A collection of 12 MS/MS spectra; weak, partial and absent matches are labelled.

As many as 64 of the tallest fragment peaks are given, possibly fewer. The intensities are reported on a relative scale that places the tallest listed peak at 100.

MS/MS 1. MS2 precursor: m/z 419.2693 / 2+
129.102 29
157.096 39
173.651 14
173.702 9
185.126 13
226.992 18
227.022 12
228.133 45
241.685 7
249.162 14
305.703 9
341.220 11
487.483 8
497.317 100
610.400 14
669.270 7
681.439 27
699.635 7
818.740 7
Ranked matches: {"(carb)-IALPKPR": "80%"}
Measured neutral mass: 836.524 Da
Labelled peaks: 129.102 a1, 157.096 b1, 185.126 int(AL), 228.133 b2, 249.162 y4++, 305.703 y5++, 341.220 b3, 497.317 y4, 610.400 y5, 681.439 y6

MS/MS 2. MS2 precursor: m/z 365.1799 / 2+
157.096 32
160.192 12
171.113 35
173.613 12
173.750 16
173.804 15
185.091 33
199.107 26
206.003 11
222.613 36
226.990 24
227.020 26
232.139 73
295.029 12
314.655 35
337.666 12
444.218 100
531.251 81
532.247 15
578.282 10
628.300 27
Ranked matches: {"TPSPDGR": "95%"}
Mods: none
Measured neutral mass: 728.345 Da
Labelled peaks: 157.096 int(PS-CO), 171.113 a2, 185.091 int(PS), 199.107 b2, 222.613 y4++, 232.139 y2, 314.655 y6++, 444.218 y4, 531.251 y5, 628.300 y6

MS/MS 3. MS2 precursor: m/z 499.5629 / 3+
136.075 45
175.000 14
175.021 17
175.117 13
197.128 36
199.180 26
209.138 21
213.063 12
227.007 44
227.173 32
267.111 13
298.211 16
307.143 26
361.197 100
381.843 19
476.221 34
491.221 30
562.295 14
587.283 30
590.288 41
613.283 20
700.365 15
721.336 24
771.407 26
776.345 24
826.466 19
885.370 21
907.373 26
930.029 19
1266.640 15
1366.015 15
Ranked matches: {"(pyro)-EIEHVMYHDWR": "70%"}
Measured neutral mass: 1495.667 Da
Labelled peaks: 136.075 imm(Y), 175.117 y1, 197.128 a2, 307.143 y4++, 361.197 y2, 381.843 y8+++, 476.221 y3, 491.221 b4, 562.295 a5, 590.288 b5, 613.283 y4, 721.336 b6, 776.345 y5, 907.373 y6

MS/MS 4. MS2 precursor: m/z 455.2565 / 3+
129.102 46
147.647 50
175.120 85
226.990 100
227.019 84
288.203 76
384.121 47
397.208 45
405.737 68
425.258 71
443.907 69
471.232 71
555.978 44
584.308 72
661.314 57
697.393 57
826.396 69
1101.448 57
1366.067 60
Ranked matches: {"(cam)-QREILNQHLR": "70%"}
Measured neutral mass: 1362.748 Da
Labelled peaks: 175.120 y1, 288.203 y2, 425.258 y3, 471.232 b3, 584.308 b4, 697.393 b5

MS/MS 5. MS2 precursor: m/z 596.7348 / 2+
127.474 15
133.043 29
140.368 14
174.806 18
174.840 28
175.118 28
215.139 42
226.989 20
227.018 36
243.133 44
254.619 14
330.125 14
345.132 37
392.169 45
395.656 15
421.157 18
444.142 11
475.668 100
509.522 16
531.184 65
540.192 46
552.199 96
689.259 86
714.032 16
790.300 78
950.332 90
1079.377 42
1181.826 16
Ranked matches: {"IEC(cam)THC(cam)GC(cam)R": "99%"}
Mods: carbamidomethylation on C3, carbamidomethylation on C6 and carbamidomethylation on C8
Measured neutral mass: 1191.455 Da
Labelled peaks: 133.043 imm(C(cam)), 175.118 y1, 215.139 a2, 243.133 b2, 345.132 y5++, 392.169 y3, 395.656 y6++, 475.668 y7++, 531.184 y8-H2O++, 540.192 y8++, 552.199 y4, 689.259 y5, 790.300 y6, 950.332 y7, 1079.377 y8

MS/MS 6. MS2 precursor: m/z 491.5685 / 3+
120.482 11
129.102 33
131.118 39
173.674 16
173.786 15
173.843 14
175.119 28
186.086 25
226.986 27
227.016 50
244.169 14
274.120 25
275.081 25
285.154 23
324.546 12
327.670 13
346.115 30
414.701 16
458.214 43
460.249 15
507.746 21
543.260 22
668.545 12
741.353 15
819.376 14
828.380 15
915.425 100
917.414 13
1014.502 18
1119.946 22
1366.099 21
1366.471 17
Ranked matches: {"IC(cam)NAVSSSH(cam)GLDR": "70%"}
Measured neutral mass: 1471.684 Da
Labelled peaks: 175.119 y1, 186.086 int(NA), 274.120 b2, 275.081 int(C(cam)N), 285.154 int(NAV), 327.670 y5++, 346.115 int(C(cam)NA), 414.701 y7++, 458.214 y8++, 460.249 y4, 507.746 y9++, 543.260 y10++, 741.353 y6, 819.376 b8, 828.380 y7, 915.425 y8, 1014.502 y9

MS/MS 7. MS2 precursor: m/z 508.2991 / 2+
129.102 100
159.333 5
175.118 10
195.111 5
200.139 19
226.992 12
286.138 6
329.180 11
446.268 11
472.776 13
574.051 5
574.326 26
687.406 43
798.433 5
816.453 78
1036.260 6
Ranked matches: {"KALEEAAKR": "70%"}
Measured neutral mass: 1014.584 Da
Labelled peaks: 175.118 y1, 200.139 b2, 574.326 y5, 798.433 y7-H2O, 816.453 y7

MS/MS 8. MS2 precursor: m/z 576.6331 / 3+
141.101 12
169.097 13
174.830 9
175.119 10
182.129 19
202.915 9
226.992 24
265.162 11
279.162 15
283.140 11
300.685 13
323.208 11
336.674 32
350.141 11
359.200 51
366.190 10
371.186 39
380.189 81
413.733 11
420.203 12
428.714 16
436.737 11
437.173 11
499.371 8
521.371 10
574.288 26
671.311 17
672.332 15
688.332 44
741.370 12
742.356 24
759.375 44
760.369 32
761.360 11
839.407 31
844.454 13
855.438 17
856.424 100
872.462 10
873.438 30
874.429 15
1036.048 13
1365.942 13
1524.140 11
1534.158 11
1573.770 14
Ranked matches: {"QVLPHD(-h2o)SLPANSQPSR": "30%"}
Measured neutral mass: 1726.877 Da
Labelled peaks: 141.101 int(PA-CO), 169.097 int(PA), 175.119 y1, 279.162 b5-H2O++, 283.140 int(PAN), 323.208 b3-H2O, 336.674 b6++, 359.200 y3, 371.186 b7-H2O++, 380.189 b7++, 420.203 y8-NH3++, 428.714 y8++, 436.737 b8++, 574.288 y5, 671.311 y6-NH3, 672.332 b6, 688.332 y6, 741.370 b7-H2O, 742.356 b7-NH3, 759.375 b7, 839.407 y8-NH3, 855.438 b8-NH3, 856.424 y8, 872.462 b8

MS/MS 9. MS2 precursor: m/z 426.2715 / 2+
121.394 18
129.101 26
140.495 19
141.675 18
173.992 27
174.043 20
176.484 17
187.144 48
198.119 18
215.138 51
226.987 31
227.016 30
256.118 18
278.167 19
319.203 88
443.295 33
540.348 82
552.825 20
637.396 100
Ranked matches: {"ITPPPAKK": "75%"}
Measured neutral mass: 850.528 Da
Labelled peaks: 129.101 y1-H2O, 187.144 a2, 215.138 b2, 319.203 y6++, 443.295 y4, 540.348 y5, 637.396 y6

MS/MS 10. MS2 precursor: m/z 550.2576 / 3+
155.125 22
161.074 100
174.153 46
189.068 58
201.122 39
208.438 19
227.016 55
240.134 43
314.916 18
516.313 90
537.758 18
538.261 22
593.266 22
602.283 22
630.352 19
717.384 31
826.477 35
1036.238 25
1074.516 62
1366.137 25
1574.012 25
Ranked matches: {"GMGTVEGGDQSNPK(cam)SK": "35%"}
Measured neutral mass: 1647.751 Da
Labelled peaks: 161.074 a2, 189.068 b2, 201.122 int(TV), 516.313 y4, 537.758 y10++, 538.261 y10++ M+1, 593.266 y11-H2O++, 602.283 y11++, 630.352 y5, 717.384 y6, 1074.516 y10

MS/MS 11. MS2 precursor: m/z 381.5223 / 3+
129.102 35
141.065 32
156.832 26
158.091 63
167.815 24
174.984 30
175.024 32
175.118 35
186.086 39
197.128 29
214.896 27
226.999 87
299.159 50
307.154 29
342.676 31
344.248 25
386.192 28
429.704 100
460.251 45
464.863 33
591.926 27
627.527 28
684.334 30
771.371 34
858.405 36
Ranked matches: {"NAVSSSHGLDR": "99%"}
Mods: none
Measured neutral mass: 1141.545 Da
Labelled peaks: 158.091 a2, 175.118 y1, 186.086 b2, 299.159 y5++, 342.676 y6++, 386.192 y7++, 429.704 y8++, 460.251 y4, 684.334 y6, 771.371 y7, 858.405 y8

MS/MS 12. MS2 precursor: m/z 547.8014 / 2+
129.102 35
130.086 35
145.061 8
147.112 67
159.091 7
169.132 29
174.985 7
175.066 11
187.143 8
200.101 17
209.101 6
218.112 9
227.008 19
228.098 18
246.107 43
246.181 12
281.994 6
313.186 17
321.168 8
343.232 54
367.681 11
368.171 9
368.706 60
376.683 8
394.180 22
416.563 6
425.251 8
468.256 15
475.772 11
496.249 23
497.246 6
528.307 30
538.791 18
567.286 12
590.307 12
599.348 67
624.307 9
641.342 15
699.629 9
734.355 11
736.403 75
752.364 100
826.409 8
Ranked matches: {"SGTIHAGQPVK": "99%"}
Mods: none
Measured neutral mass: 1093.588 Da
Labelled peaks: 129.102 y1-H2O, 130.086 y1-NH3, 145.061 b2, 147.112 y1, 209.101 int(HA), 218.112 a3, 228.098 b3-H2O, 246.107 b3, 246.181 y2, 343.232 y3, 367.681 b8-H2O++, 368.171 b8-NH3++, 368.706 y7++, 376.683 b8++, 394.180 int(HAGQ), 425.251 y8++, 468.256 a5, 475.772 y9++, 496.249 b5, 528.307 y5, 538.791 p-H2O++, 567.286 b6, 599.348 y6, 624.307 b7, 734.355 b8-H2O, 736.403 y7, 752.364 b8

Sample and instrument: This sample is of Homo sapiens origin. Protease for the digest: trypsin. Fragmentation by HCD; spectra measured on Orbitrap Exploris 480.